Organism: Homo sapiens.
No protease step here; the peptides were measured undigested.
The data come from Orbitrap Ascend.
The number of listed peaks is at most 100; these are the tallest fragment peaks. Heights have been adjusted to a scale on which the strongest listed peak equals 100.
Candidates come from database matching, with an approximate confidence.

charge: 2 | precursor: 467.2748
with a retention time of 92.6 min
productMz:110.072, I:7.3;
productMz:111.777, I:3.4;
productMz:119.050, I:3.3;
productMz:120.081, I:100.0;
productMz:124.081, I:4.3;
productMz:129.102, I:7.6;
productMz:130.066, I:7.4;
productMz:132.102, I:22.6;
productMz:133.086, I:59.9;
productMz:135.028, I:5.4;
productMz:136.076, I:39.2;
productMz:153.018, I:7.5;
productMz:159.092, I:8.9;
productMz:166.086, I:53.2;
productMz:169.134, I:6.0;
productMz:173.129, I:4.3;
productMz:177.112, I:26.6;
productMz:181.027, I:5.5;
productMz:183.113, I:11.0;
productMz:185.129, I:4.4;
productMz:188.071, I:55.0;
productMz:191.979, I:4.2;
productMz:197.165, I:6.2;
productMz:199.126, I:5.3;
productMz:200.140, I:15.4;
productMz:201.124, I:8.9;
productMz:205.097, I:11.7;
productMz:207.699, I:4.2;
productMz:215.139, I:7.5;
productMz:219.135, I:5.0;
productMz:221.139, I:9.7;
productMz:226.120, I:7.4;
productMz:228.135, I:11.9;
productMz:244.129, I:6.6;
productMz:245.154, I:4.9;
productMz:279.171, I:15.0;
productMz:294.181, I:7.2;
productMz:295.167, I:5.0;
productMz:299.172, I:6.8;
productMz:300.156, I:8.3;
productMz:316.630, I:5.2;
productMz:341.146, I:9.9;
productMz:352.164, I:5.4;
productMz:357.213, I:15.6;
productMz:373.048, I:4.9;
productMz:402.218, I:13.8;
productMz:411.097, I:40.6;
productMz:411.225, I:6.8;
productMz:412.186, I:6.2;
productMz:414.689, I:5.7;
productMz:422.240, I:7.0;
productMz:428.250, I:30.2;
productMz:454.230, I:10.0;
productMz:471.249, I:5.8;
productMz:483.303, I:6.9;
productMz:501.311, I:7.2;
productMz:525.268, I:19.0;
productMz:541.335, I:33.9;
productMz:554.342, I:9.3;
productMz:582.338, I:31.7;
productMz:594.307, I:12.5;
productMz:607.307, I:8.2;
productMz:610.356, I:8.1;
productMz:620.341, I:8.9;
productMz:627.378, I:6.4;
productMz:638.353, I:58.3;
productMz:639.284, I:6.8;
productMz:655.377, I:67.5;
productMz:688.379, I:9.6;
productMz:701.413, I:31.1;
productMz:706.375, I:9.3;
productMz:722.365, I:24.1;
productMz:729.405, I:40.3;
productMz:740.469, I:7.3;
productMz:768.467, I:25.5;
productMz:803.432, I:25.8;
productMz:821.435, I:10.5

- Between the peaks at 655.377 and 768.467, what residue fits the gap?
  That is a gap of 113.090, so it matches leucine or isoleucine (L/I) (residue mass 113.084).

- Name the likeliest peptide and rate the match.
  #1 KDIAINLF, fairly confident
#2 ISNLLNLF, doubtful
The evidence is split between these peptides.

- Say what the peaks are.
  120.081 [immonium F] | 166.086 [y1] | 226.120 [b2-H2O] | 244.129 [b2] | 279.171 [y2] | 299.172 [int AIN] | 300.156 [int DIA] | 357.213 [b3] | 411.225 [b4-NH3] | 428.250 [b4] | 541.335 [b5] | 627.378 [a6] | 638.353 [b6-NH3] | 655.377 [b6] | 740.469 [a7] | 768.467 [b7]

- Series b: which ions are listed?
  b2, b3, b4, b5, b6 and b7.